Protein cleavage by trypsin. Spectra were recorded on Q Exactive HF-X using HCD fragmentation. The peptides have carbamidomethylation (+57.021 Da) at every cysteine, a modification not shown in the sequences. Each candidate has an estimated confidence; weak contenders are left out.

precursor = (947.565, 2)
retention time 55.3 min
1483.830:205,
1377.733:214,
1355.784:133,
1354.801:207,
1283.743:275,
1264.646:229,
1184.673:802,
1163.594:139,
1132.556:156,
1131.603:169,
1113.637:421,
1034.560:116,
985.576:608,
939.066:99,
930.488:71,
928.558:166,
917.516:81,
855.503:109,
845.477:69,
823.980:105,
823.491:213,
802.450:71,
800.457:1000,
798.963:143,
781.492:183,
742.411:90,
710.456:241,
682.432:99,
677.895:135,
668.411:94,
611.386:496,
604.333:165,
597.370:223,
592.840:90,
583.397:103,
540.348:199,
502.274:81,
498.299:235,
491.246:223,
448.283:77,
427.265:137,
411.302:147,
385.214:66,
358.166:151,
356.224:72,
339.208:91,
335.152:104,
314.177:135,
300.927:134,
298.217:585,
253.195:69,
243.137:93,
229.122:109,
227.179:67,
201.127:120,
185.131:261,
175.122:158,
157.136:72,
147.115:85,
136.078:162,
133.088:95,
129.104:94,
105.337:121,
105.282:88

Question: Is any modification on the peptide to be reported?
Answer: No, nothing to report.

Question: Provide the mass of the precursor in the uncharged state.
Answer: Using (m/z − 1.00728) × 2, the mass is 1893.115 Da.

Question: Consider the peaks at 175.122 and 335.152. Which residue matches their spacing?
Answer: The residue mass of cysteine (C) with carbamidomethylation is 160.031, which matches the gap of 160.030.

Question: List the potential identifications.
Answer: ALLLEAVAQGKPVLGVCR - 99%

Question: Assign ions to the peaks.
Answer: 157.136 is a2, 175.122 is y1, 185.131 is b2, 227.179 is internal-LL, 243.137 is internal-LE, 298.217 is b3, 314.177 is internal-LEA, 335.152 is y2, 356.224 is internal-LLE, 411.302 is b4, 491.246 is y4, 540.348 is b5, 592.840 is y11²⁺, 604.333 is y5, 611.386 is b6, 677.895 is y13²⁺, 710.456 is b7, 742.411 is y14²⁺, 781.492 is b8, 798.963 is y15²⁺, 800.457 is y7, 855.503 is y16²⁺, 928.558 is y8, 985.576 is y9, 1113.637 is y10, 1184.673 is y11, 1283.743 is y12, 1483.830 is y14

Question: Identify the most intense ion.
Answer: m/z 800.457 is identified as y7, representing the last 7 residues (PVLGVCR), charge 1+.

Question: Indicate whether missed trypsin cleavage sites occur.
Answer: Missed cleavages: none.

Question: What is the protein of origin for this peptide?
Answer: Gamma-glutamyl-gamma-aminobutyrate hydrolase (BTBSAS_10167, A0A1D2KN93, Brochothrix thermosphacta), residues 97 to 114.

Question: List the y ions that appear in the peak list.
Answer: y1, y2, y4, y5, y7, y8, y9, y10, y11, y12, y13, y14, y15 and y16.